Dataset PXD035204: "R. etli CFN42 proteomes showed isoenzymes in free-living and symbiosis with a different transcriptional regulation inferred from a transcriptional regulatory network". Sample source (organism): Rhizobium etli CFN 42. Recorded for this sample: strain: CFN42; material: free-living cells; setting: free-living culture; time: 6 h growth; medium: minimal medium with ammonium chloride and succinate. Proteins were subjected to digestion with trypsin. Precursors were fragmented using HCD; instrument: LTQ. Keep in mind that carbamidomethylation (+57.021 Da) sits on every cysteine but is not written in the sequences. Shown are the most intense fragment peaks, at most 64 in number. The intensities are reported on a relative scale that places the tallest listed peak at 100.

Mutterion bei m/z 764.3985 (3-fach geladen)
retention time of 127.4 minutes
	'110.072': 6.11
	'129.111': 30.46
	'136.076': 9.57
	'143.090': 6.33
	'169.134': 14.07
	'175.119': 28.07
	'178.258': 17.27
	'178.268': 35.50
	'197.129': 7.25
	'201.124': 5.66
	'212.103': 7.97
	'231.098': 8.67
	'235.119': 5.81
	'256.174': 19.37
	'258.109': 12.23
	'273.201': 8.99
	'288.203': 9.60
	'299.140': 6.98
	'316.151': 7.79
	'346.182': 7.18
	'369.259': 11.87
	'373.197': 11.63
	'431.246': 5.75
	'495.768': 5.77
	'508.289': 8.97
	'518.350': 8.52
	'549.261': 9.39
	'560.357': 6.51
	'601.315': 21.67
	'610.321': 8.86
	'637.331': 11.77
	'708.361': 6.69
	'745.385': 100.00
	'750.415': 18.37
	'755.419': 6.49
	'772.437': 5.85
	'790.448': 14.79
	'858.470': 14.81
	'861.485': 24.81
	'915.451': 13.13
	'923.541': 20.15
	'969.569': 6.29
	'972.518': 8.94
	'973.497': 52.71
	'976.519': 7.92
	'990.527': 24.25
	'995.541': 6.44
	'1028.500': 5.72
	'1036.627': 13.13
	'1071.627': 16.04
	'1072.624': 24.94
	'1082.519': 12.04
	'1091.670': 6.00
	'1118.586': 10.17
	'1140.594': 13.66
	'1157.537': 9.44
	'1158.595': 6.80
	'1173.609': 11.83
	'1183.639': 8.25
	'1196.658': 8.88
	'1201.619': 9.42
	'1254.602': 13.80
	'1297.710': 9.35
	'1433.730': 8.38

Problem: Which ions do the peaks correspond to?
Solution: 175.119 y1, 549.261 y5, 745.385 y7, 373.197 y7^2+, 858.470 y8, 973.497 y9, 1173.609 y11, 235.119 b2, 560.357 b5, 790.448 b7, 861.485 b8, 431.246 b8^2+, 990.527 b9, 495.768 b9^2+, 1118.586 b10, 610.321 b11^2+, 1433.730 b13, 772.437 b7-H2O, 1201.619 b11-H2O, 601.315 b11-H2O^2+, 708.361 b13-H2O^2+, 169.134 internal-PV-CO, 197.129 internal-PV, 201.124 internal-VT, 231.098 internal-TE, 258.109 internal-EQ, 316.151 internal-TVD, 110.072 Imm-H

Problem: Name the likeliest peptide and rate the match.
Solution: HPIIVTEAEQTVDIPVASTDR, probability 99%

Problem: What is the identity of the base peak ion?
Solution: Ion: y7. m/z: 745.385. Corresponds to the last 7 residues (PVASTDR), charge 1+.

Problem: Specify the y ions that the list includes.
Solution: y1, y5, y7, y8, y9 and y11.

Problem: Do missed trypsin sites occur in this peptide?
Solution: No missed cleavages.